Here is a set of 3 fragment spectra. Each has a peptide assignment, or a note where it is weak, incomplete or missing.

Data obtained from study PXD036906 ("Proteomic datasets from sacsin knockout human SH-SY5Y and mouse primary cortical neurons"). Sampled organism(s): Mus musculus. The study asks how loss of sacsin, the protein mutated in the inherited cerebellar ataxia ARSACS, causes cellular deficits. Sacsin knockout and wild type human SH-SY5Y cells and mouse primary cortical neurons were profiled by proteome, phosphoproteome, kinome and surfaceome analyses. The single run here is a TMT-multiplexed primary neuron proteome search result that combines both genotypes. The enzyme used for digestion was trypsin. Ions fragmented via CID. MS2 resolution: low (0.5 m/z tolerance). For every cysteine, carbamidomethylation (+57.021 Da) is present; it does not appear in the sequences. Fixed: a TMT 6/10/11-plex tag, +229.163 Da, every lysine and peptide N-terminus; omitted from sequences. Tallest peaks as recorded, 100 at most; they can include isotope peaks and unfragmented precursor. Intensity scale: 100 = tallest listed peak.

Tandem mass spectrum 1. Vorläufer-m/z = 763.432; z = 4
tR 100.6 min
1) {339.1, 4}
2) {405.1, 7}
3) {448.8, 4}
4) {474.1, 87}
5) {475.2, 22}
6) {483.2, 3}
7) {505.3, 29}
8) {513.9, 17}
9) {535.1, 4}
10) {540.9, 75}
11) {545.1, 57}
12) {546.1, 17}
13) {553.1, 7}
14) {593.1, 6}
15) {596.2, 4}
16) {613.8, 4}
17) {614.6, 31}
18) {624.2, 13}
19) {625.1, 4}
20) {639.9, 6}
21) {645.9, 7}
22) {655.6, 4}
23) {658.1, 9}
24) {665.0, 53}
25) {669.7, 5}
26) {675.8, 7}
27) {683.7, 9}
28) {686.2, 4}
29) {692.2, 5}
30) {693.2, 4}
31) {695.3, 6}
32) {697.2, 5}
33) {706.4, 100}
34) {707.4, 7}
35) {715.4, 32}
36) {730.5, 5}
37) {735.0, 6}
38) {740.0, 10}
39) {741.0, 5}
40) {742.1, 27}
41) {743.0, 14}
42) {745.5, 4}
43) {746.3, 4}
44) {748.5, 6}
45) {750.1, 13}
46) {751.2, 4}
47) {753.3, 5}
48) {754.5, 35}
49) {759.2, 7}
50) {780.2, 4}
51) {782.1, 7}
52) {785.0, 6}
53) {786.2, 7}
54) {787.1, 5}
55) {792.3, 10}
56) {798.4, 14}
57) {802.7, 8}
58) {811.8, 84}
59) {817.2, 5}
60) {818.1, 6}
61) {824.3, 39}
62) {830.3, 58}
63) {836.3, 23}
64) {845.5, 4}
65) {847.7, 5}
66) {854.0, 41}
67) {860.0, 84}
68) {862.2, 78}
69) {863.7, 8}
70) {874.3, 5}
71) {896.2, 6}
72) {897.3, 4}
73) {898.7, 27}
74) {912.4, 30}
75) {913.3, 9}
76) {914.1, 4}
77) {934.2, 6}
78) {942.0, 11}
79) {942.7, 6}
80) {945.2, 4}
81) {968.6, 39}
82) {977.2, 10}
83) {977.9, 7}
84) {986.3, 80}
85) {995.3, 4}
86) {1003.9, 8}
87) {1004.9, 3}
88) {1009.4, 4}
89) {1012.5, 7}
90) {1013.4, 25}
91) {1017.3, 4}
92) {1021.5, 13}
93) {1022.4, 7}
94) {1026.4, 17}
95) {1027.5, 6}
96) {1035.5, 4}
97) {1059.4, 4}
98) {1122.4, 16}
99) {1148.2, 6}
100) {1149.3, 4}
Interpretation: LAQEAPGLAFTTPVVASAAPVATLAPTTR [90%]
Modified residues: only the fixed ones; Cleavages seen: 12 of 28; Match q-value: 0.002
What each peak is: 474.1 y4, 811.8 y17(2+), 986.3 y20(2+), 862.2 y18(2+), 830.3 y8, 545.1 y5, 854.0 b15-18(2+), 968.6 b18-18(2+), 715.4 b12(2+), 912.4 y19(2+) or y9-17, 505.3 b8(2+), 898.7 b16(2+), 475.2 y4 isotope, 546.1 y5 isotope, 1026.4 y10, 513.9 y10(2+), 1021.5 y21(2+), 942.0 b17(2+), 658.1 y6, 759.2 y7, 1027.5 y10 isotope

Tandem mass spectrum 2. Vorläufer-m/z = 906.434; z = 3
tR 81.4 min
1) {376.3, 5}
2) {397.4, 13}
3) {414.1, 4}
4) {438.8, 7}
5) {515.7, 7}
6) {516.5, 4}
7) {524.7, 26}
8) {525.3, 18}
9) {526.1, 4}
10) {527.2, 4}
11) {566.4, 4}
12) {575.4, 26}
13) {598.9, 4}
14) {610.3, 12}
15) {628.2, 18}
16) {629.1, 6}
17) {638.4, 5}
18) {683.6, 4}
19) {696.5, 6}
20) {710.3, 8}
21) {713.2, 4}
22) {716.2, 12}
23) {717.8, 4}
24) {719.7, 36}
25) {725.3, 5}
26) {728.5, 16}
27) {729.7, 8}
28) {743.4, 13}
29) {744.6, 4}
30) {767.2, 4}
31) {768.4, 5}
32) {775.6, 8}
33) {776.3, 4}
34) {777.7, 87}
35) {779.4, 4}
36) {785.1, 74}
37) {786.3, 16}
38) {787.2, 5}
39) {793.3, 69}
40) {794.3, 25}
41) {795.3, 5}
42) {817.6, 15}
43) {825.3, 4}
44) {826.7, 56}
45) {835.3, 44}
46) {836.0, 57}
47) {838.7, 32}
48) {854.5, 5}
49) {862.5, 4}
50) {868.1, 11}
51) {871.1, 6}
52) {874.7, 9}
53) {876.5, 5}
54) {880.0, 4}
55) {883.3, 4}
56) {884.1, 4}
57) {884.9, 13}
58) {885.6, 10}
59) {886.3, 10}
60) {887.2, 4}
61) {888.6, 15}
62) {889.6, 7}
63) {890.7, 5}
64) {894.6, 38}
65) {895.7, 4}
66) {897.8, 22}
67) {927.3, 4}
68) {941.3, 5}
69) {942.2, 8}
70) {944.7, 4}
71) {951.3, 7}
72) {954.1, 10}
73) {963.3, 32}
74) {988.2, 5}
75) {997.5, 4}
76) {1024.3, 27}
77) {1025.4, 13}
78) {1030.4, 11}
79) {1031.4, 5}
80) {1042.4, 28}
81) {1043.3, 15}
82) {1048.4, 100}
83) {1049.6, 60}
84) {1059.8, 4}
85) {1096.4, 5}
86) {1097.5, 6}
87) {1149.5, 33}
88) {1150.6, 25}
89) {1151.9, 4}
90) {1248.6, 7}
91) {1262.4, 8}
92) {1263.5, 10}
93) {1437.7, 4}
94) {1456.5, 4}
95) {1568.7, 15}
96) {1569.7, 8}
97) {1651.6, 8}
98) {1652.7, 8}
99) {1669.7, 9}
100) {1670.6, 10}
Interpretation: SGTST[+79.9663]PTTPGSTAITPGTPPSYSSR [35%] / SGTS[+79.9663]TPTTPGSTAITPGTPPSYSSR [30%] / SGT[+79.9663]STPTTPGSTAITPGTPPSYSSR [25%]
What each peak is, assuming the first: 1048.4 y10, 785.1 b14(2+), 793.3 y7, 1049.6 y10 isotope, 826.7 b15-18(2+), 835.3 b15(2+), 1149.5 y11, 838.7 y17(2+), 963.3 b18(2+), 1042.4 b8, 1024.3 b8-18, 524.7 y10(2+), 575.4 y11(2+), 794.3 y7 isotope, 1150.6 y11 isotope, 786.3 b15-98(2+), 728.5 b13(2+), 1568.7 b14, 1043.3 b8 isotope, 743.4 b5, 397.4 y7(2+), 1025.4 b8-18 isotope, 1030.4 y10-18, 1670.6 b15 isotope, 1263.5 b24-18(2+) or b24-17(2+), 954.1 b18-18(2+), 1669.7 b15, 1569.7 b14 isotope, 941.3 b7, 725.3 b5-18, 717.8 y14(2+)

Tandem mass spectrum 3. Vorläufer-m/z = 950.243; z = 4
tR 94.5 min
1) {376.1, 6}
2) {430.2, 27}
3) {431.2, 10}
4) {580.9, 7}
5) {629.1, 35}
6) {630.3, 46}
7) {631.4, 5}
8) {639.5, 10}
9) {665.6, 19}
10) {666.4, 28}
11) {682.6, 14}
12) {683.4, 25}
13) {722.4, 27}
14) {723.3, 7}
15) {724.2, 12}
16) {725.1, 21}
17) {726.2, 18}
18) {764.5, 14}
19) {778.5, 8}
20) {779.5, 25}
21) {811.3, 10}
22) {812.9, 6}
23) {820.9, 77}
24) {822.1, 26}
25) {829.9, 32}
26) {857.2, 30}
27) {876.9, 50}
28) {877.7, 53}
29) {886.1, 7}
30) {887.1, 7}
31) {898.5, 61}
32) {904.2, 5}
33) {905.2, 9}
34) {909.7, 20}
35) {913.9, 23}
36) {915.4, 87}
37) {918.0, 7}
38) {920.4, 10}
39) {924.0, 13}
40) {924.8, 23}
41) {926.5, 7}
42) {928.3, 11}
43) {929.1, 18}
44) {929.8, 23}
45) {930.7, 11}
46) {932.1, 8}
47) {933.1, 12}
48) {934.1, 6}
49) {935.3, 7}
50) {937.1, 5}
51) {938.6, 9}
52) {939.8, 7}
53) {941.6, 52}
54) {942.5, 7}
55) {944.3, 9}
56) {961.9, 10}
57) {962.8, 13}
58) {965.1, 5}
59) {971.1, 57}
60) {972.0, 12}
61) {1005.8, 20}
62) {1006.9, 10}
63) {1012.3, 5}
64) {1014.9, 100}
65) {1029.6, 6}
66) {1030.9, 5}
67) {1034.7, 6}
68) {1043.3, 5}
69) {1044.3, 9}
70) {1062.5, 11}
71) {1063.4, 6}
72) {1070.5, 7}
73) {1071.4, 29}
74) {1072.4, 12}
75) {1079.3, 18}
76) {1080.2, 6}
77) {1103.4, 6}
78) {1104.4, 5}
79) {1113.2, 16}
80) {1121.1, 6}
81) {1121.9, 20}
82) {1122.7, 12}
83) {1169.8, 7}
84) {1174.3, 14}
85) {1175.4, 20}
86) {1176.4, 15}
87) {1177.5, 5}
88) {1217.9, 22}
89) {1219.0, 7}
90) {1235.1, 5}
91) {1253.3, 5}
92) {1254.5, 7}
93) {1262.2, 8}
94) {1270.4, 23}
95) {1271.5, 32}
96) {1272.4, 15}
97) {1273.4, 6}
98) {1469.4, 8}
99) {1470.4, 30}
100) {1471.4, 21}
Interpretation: SDDPFIQQVALLTLSNNANYSCNQETIRK [99%]
Modified residues: only the fixed ones; Cleavages seen: 11 of 28; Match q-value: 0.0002
What each peak is: 1014.9 y15(2+), 971.1 y14(2+), 876.9 b14-18(2+), 630.3 b9(2+), 857.2 y12(2+), 1071.4 y16(2+), 929.8 b15(2+), 1270.4 y20(2+), 1217.9 b20(2+), 1121.9 y17(2+), 1079.3 b18(2+), 764.5 y10(2+), 639.5 y8(2+), 886.1 b14(2+), 1034.7 b17-18(2+), 376.1 y1